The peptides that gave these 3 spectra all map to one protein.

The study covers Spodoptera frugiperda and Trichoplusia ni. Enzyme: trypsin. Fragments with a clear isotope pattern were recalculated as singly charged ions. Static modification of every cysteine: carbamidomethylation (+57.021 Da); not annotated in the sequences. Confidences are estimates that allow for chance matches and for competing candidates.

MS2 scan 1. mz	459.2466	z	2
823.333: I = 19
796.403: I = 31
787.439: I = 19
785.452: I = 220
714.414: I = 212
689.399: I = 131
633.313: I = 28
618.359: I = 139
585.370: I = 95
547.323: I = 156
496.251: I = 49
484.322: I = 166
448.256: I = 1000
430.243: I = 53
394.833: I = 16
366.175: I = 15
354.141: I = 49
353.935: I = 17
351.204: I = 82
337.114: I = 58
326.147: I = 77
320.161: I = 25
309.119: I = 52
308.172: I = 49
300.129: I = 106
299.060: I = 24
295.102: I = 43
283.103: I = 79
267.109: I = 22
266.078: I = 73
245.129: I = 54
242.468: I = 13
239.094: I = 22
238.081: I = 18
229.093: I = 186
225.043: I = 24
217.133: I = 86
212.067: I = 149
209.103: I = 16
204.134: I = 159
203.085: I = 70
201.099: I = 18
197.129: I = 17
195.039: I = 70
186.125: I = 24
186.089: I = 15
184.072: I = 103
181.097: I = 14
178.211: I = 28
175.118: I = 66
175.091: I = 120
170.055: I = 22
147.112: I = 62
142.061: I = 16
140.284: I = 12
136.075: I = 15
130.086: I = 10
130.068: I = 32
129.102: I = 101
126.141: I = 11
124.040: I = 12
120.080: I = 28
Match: NNAAVPFGK (very high, 99%)
Interpreted peaks:
- imm. F, 120.080
- y1-H2O, 129.102
- y1-NH3, 130.086
- y1, 147.112
- internal NA, 186.089
- y2-H2O, 186.125
- internal VP, 197.129
- a2, 201.099
- y2, 204.134
- b2-NH3, 212.067
- internal PF-CO, 217.133
- b2, 229.093
- internal PF, 245.129
- b3-NH3, 283.103
- b3, 300.129
- y3, 351.204
- b4-NH3, 354.141
- y4-H2O, 430.243
- y4, 448.256
- y5, 547.323
- y6, 618.359
- y7, 689.399

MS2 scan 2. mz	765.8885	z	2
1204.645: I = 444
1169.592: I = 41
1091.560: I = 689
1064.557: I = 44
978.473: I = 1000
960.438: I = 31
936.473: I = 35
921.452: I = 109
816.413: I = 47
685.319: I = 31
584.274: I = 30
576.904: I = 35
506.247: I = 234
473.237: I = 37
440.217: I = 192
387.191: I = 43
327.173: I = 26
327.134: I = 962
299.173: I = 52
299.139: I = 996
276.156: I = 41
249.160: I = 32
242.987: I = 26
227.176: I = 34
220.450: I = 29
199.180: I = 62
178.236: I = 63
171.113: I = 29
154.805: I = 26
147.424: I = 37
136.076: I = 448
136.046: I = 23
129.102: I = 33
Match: YYLLGSNTLTEEK (very high, 99%)
Interpreted peaks:
- y1-H2O, 129.102
- imm. Y, 136.076
- internal LG, 171.113
- internal LL-CO, 199.180
- internal LL, 227.176
- y2, 276.156
- a2, 299.139
- b2, 327.134
- y3-H2O, 387.191
- b3, 440.217
- y4, 506.247
- y7-H2O, 816.413
- y8, 921.452
- y9, 978.473
- y10, 1091.560
- y11, 1204.645

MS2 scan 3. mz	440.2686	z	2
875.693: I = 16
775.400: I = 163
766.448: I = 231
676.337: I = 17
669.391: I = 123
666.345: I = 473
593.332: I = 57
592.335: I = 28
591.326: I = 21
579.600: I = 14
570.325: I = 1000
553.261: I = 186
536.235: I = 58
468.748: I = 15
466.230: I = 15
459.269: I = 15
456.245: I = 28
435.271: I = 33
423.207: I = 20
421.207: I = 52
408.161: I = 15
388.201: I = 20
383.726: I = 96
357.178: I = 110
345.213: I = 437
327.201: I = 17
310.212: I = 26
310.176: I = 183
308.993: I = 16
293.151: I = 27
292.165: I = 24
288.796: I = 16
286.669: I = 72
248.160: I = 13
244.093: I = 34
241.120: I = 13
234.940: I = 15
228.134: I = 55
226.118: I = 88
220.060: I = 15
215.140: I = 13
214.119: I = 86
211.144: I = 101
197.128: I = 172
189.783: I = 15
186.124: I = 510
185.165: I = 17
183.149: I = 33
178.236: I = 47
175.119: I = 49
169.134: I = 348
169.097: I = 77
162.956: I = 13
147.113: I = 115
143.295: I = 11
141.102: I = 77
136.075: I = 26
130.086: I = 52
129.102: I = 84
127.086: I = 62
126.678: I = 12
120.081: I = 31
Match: IPVPQPTK (very high, 98%)
Interpreted peaks:
- y1-H2O, 129.102
- y1-NH3, 130.086
- y1, 147.113
- internal PV-CO, 169.134
- a2, 183.149
- internal PV, 197.128
- b2, 211.144
- internal PQ, 226.118
- y4-H2O^2+, 228.134
- y2, 248.160
- b3, 310.212
- y3-H2O, 327.201
- y3, 345.213
- y7^2+, 383.726
- y4-NH3, 456.245
- y5, 570.325
- y6, 669.391
- y7, 766.448

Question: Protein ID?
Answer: Titin homolog (LOC113500926, A0A7E5WB68, Trichoplusia ni).